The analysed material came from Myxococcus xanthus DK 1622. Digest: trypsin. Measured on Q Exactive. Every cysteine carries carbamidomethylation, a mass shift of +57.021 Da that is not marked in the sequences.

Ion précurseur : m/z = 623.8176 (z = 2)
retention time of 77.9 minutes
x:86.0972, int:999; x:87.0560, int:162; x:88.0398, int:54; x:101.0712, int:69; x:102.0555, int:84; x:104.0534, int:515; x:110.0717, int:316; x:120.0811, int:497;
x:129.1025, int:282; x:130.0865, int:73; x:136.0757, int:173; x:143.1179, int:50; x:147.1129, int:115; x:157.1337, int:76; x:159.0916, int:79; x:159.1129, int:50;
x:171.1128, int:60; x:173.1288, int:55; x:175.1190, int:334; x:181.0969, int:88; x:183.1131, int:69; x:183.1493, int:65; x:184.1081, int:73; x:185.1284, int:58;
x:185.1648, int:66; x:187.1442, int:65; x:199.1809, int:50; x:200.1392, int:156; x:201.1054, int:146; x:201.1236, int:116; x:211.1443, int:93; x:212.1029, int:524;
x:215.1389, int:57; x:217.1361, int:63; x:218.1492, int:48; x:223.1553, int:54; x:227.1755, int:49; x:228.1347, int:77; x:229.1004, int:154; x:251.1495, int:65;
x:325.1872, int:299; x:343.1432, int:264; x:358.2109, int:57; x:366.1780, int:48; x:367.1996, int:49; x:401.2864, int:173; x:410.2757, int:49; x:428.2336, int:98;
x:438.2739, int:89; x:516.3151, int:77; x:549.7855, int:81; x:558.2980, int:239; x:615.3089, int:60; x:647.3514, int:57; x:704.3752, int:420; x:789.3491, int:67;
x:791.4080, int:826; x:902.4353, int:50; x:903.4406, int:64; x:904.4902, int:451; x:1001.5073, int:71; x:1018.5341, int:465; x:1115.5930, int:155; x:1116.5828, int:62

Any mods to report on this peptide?
Modifications to report: none.

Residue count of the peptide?
The peptide is 11 residues long.

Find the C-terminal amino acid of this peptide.
R, that is, arginine.

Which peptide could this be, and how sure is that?
MPNLSGMDLLR
Estimated confidence: 0.99
Next best: -

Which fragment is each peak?
86.10 (imm L/I), 87.06 (imm N), 88.04 (imm D), 104.05 (imm M), 173.13 (LS-CO internal), 175.12 (y1), 183.11 (LS-H2O internal), 184.11 (PN-CO internal), 199.18 (LL-CO internal), 200.14 (NL-CO internal), 201.11 (a2), 201.12 (LS internal), 212.10 (PN internal), 227.18 (LL internal), 228.13 (NL internal), 229.10 (b2), 325.19 (PNL internal), 343.14 (b3), 401.29 (y3), 516.32 (y4), 549.79 (y10-NH3²⁺), 558.30 (y10²⁺), 615.31 (precursor-NH3²⁺), 647.35 (y5), 704.38 (y6), 791.41 (y7), 904.49 (y8), 1001.51 (y9-NH3), 1018.53 (y9), 1115.59 (y10)